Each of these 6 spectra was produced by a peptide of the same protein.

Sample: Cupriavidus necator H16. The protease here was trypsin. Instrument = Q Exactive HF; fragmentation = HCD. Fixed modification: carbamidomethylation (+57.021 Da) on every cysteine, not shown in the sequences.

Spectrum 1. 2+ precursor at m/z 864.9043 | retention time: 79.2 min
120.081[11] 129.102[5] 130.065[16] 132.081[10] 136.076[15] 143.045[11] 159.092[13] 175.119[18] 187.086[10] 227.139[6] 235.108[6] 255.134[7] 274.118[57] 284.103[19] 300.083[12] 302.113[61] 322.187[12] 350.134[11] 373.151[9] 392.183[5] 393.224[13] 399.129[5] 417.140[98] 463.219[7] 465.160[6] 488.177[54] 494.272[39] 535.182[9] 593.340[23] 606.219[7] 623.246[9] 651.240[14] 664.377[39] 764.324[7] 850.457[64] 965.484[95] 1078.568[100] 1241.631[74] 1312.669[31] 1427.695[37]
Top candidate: DWDAYLDWAVTAFR
Confidence: almost certain, 99%
Alternative assignments: n/a
Identified fragments: {"120.081": "immonium F", "136.076": "immonium Y", "159.092": "immonium W", "175.119": "y1", "235.108": "int AY", "274.118": "a2", "284.103": "b2-H2O", "302.113": "b2", "322.187": "y2", "350.134": "int DAY", "373.151": "int WDA", "392.183": "int YLD", "393.224": "y3", "399.129": "b3-H2O", "417.140": "b3", "463.219": "int DAYL", "488.177": "b4", "494.272": "y4", "593.340": "y5", "623.246": "a5", "651.240": "b5", "664.377": "y6", "764.324": "b6", "850.457": "y7", "965.484": "y8", "1078.568": "y9", "1241.631": "y10", "1312.669": "y11", "1427.695": "y12"}

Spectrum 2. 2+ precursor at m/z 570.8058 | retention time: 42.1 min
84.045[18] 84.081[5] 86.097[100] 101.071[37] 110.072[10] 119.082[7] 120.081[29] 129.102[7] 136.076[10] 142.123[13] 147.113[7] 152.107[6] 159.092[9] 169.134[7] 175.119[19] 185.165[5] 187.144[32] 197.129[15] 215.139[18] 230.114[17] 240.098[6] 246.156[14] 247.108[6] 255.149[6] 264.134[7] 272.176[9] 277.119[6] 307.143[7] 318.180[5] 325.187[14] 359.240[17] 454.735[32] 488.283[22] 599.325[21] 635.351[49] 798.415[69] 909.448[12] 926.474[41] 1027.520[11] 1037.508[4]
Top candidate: LTQYFELAR
Confidence: almost certain, 99%
Alternative assignments: n/a
Identified fragments: {"84.045": "immonium E-H2O", "86.097": "immonium L/I", "101.071": "immonium Q", "120.081": "immonium F", "136.076": "immonium Y", "175.119": "y1", "187.144": "a2", "197.129": "b2-H2O", "215.139": "b2", "230.114": "int TQ", "246.156": "y2", "277.119": "int FE", "318.180": "y5++", "325.187": "b3-H2O", "359.240": "y3", "454.735": "y7-H2O++", "488.283": "y4", "635.351": "y5", "798.415": "y6", "909.448": "y7-NH3", "926.474": "y7", "1027.520": "y8"}

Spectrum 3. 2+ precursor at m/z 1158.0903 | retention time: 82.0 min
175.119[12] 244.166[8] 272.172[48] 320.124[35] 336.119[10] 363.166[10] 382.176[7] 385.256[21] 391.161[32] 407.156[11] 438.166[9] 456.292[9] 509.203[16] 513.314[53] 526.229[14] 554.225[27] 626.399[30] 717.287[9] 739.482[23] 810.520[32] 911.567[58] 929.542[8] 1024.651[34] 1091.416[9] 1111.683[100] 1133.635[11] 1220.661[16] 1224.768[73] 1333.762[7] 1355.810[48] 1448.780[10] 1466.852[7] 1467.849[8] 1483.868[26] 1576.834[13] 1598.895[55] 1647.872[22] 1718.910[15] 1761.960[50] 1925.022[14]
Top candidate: GDFAYYDQMLSLTALLGALPR
Confidence: almost certain, 99%
Alternative assignments: n/a
Identified fragments: {"175.119": "y1", "272.172": "y2", "320.124": "b3", "363.166": "a4", "382.176": "int FAY", "385.256": "y3", "391.161": "b4", "407.156": "int YDQ", "456.292": "y4", "513.314": "y5", "526.229": "a5", "554.225": "b5", "626.399": "y6", "717.287": "b6", "739.482": "y7", "810.520": "y8", "911.567": "y9", "1024.651": "y10", "1091.416": "b9", "1111.683": "y11", "1224.768": "y12", "1355.810": "y13", "1466.852": "y14-NH3", "1467.849": "y14-NH3 13C", "1483.868": "y14", "1598.895": "y15", "1761.960": "y16", "1925.022": "y17"}

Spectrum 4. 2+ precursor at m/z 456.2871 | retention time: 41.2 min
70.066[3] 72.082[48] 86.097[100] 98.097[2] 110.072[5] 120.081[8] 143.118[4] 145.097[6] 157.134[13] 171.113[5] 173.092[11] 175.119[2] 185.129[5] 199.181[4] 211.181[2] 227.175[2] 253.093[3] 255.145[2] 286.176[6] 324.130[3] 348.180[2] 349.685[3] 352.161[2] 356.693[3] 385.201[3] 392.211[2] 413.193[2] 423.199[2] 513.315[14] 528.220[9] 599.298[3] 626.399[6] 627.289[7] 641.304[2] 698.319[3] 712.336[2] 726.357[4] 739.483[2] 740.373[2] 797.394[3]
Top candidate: TALLGALPR
Confidence: highly likely, 95%
Alternative assignments: n/a
Identified fragments: {"70.066": "immonium P", "86.097": "immonium L/I", "143.118": "int LG-CO", "145.097": "a2", "157.134": "int AL-CO", "171.113": "int LG", "173.092": "b2", "175.119": "y1", "185.129": "int AL", "199.181": "int LL-CO", "227.175": "int LL", "255.145": "y2-NH3", "286.176": "b3", "513.315": "y5", "626.399": "y6", "739.483": "y7"}

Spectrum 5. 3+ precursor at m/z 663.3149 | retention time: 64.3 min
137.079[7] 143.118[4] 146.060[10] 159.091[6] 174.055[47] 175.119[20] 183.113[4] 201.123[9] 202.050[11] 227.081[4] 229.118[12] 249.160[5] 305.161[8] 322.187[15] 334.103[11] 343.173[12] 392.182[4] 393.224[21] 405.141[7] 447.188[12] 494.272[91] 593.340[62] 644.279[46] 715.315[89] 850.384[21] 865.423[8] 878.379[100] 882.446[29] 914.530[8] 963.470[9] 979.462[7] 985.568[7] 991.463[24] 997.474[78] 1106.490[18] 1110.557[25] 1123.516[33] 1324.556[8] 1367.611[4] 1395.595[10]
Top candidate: RADWDAYLDW[Dioxidation]AVTAFR
Confidence: highly likely, 90%
Alternative assignments: n/a
Identified fragments: {"159.091": "immonium W", "175.119": "y1", "183.113": "int VT-H2O", "201.123": "int VT", "229.118": "int LD", "305.161": "y2-NH3", "322.187": "y2", "334.103": "int DW[Dioxidation]", "343.173": "b3", "392.182": "int YLD", "393.224": "y3", "405.141": "int DW[Dioxidation]A", "447.188": "int LDW[Dioxidation]", "494.272": "y4", "593.340": "y5", "644.279": "b5", "715.315": "b6", "850.384": "a7", "865.423": "y7-NH3", "878.379": "b7", "882.446": "y7", "963.470": "a8", "979.462": "y8-H2O", "991.463": "b8", "997.474": "y8", "1106.490": "b9", "1110.557": "y9", "1324.556": "b10", "1395.595": "b11"}

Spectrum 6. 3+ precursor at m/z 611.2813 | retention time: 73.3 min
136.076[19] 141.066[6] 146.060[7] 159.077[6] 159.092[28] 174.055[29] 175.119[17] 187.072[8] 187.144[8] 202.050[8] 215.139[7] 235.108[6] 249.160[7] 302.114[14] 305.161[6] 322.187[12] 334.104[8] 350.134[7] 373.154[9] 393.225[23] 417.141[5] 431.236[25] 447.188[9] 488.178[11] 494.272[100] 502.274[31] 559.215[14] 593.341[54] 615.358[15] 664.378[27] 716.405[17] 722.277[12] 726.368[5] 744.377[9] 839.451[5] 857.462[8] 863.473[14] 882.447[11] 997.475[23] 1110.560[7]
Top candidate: ADWDAYLDW[Dioxidation]AVTAFR
Confidence: highly likely, 90%
Alternative assignments: n/a
Identified fragments: {"136.076": "immonium Y", "159.077": "a2", "159.092": "immonium W", "175.119": "y1", "187.072": "b2", "235.108": "int AY", "302.114": "int DW", "305.161": "y2-NH3", "322.187": "y2", "334.104": "int DW[Dioxidation]", "350.134": "int DAY", "373.154": "b3", "393.225": "y3", "417.141": "int DWD", "447.188": "int LDW[Dioxidation]", "488.178": "b4", "494.272": "y4", "559.215": "b5", "593.341": "y5", "664.378": "y6", "722.277": "b6", "882.447": "y7", "997.475": "y8", "1110.560": "y9"}

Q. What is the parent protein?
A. 5-methyltetrahydropteroyltriglutamate--homocysteine methyltransferase (metE, Q0K0V6).

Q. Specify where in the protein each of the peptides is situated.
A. GDFAYYDQMLSLTALLGALPR (61-81), TALLGALPR (73-81), LTQYFELAR (92-100), RADWDAYLDWAVTAFR (612-627), ADWDAYLDWAVTAFR (613-627), DWDAYLDWAVTAFR (614-627).

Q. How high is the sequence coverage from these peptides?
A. The sequence coverage is 46 of 792 residues, equal to 6%.